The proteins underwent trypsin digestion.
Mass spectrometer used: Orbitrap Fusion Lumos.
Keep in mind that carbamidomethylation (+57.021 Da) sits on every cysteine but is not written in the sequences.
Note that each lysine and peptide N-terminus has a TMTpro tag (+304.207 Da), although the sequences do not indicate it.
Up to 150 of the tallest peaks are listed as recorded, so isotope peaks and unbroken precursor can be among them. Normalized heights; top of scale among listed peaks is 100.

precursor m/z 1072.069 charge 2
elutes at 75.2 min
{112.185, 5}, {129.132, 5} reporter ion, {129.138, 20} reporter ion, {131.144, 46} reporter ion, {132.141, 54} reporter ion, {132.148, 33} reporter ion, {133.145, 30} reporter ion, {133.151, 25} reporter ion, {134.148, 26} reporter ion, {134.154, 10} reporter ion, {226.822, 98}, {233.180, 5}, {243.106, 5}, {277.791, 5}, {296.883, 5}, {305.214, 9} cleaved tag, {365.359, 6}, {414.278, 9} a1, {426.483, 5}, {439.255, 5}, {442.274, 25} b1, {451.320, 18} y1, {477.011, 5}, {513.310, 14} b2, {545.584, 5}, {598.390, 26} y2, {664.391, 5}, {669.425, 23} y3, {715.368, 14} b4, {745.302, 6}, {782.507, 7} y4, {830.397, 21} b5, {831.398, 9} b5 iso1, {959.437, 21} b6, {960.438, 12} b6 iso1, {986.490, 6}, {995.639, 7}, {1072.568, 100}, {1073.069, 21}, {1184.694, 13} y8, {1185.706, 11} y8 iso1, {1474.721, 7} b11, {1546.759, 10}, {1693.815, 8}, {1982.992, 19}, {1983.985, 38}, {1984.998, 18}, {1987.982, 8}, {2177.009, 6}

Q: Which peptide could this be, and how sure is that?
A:
  HASDDEPFSALAFK (high)